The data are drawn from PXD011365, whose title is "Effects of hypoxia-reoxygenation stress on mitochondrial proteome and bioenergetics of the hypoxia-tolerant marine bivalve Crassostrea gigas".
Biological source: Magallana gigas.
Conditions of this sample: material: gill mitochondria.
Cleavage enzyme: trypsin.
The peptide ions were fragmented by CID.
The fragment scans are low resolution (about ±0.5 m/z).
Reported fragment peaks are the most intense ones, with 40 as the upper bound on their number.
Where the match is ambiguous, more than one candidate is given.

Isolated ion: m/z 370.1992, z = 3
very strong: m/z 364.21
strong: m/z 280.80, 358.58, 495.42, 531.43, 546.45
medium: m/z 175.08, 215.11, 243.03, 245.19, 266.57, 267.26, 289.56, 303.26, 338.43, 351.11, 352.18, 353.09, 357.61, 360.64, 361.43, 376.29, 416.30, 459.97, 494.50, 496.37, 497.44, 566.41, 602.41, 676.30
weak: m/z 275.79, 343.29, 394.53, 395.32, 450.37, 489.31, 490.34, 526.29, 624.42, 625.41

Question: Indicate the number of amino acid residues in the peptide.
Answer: Length: 9 residues.

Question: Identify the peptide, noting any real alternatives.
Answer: QQHLADLQR
Match probability: 99%

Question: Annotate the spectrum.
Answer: y1+ 175.08; b4-H2O++ 245.19; y4++ 266.57; b5-H2O++ 280.80; y2+ 303.26; b6-H2O++ 338.43; y6++ 358.58; precursor-H2O+++ 364.21; b3-H2O+ 376.29; y3+ 416.30; b4-H2O+ 489.31; y4+ 531.43; y5+ 602.41

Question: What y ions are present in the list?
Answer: y1, y2, y3, y4, y5 and y6.